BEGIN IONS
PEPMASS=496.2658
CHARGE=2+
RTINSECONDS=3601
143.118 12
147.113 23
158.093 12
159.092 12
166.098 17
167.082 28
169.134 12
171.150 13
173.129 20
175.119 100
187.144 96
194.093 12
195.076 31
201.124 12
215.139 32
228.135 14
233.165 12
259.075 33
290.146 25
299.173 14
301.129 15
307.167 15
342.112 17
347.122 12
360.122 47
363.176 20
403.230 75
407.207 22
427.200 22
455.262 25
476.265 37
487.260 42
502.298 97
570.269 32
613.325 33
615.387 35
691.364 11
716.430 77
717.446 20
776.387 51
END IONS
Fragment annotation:
y1+ +R	175.12
y2+ +D	290.15
y3+ +L	403.23
y4+ +V	502.30
y5+ +L	615.39
y6+ +T	716.43
y1-NH3+	158.09
b2-NH3+	259.08
b3-NH3+	360.12
parent-H2O++	487.26
internal TL-CO	187.14
internal TL	215.14
Candidate: QM(ox)TLVLDR
Probability correct: 99%
Modified residues: oxidation on M2
Formula: C41H74N12O14S
Precursor mass error: +0.2 ppm
Bond coverage: 6 of 7
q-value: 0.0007
Neutral mass: 990.517 Da
Order not shown by the fragments: Q1-M2

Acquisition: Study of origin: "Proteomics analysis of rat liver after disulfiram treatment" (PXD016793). organism=Rattus norvegicus. The sample: strain: Sprague-Dawley; material: liver; treatment: disulfiram; dose: 100 mg/kg body weight; medium: standard diet; time: 12 weeks. Digestion was done with trypsin. Instrument: Q Exactive (fragmentation by HCD).